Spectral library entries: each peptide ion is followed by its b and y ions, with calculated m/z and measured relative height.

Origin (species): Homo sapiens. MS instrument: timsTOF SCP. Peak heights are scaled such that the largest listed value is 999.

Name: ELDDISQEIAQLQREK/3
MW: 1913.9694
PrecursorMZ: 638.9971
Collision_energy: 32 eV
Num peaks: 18
432.257 150 y3
436.751 277 y7++
493.293 328 y8++
557.814 67 y9++
560.315 338 y4
586.272 169 b5
621.844 132 y10++
665.360 274 y11++
673.399 242 y5
721.902 999 y12++
779.415 290 y13++
801.362 215 b7
801.458 164 y6
836.929 266 y14++
872.495 210 y7
893.471 242 y15++
985.579 89 y8
1114.621 150 y9

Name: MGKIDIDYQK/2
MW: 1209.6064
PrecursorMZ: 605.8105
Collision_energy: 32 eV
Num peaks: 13
317.164 911 b3
430.248 675 b4
438.235 719 y3
545.275 806 b5
553.262 675 y4
658.359 447 b6
666.346 596 y5
773.386 999 b7
781.373 710 y6
894.457 263 y7
936.450 745 b8
1064.508 298 b9
1079.573 535 y9

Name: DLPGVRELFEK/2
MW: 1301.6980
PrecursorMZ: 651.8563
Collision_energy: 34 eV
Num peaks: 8
229.118 841 b2
276.155 455 y2
423.224 752 y3
767.405 534 b7
920.520 406 y7
977.541 99 y8
1027.557 99 b9
1074.594 999 y9

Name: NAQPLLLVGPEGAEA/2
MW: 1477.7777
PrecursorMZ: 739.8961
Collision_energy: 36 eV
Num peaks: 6
314.146 985 b3
630.273 999 y7
637.367 127 b6
750.451 732 b7
842.425 816 y9
849.519 971 b8

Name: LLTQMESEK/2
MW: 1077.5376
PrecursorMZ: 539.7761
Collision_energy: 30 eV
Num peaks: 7
363.187 999 y3
456.282 264 b4
492.230 624 y4
623.271 493 y5
751.329 423 y6
852.377 638 y7
965.461 340 y8

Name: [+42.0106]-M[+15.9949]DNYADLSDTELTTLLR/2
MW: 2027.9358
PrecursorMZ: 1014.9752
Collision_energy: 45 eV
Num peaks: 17
288.203 318 y2
401.287 556 y3
419.123 999 b3
502.335 392 y4
582.186 539 b4
603.382 449 y5
653.224 511 b5
716.466 829 y6
768.250 414 b6
845.509 272 y7
881.335 267 b7
946.557 449 y8
1061.584 238 y9
1148.616 324 y10
1261.700 119 y11
1376.727 500 y12
1447.764 324 y13

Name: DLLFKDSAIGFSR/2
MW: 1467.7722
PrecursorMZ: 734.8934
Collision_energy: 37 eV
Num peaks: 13
229.118 433 b2
342.202 999 b3
489.271 509 b4
579.325 484 y5
650.362 185 y6
732.393 516 b6
737.394 445 y7
819.425 242 b7
852.421 445 y8
890.462 471 b8
980.516 560 y9
1127.584 636 y10
1240.668 191 y11

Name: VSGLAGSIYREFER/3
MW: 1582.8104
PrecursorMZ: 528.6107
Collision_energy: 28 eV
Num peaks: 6
244.129 775 b3
451.230 455 y3
578.791 790 y9++
614.309 999 y10++
699.362 775 y12++
742.878 760 y13++

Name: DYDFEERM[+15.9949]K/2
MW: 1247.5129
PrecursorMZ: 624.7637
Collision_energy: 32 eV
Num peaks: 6
394.124 655 b3
450.249 999 y3
579.292 712 y4
708.334 909 y5
855.403 369 y6
970.430 884 y7

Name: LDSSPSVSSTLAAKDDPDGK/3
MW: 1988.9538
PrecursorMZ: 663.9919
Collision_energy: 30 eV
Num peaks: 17
316.150 352 b3
319.161 502 y3
403.182 569 b4
416.214 586 y4
500.235 50 b5
587.267 469 b6
609.304 625 y12++
652.820 647 y13++
745.870 407 y15++
774.363 368 y7
794.397 508 y16++
837.913 681 y17++
845.400 296 y8
881.429 999 y18++
916.437 447 y9
938.942 463 y19++
1029.521 285 y10

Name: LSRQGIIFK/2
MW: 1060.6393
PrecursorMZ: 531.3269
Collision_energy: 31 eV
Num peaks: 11
294.181 854 y2
357.224 305 b3
407.265 294 y3
485.283 340 b4
542.305 414 b5
577.371 220 y5
655.389 999 b6
705.429 142 y6
768.473 584 b7
915.541 400 b8
948.562 188 y8

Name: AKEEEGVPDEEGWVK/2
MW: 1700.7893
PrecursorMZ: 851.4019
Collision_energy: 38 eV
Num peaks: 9
432.261 755 y3
458.225 351 b4
489.282 564 y4
587.267 778 b5
618.325 732 y5
743.357 389 b7
959.447 999 y8
1084.479 488 b10
1115.537 389 y10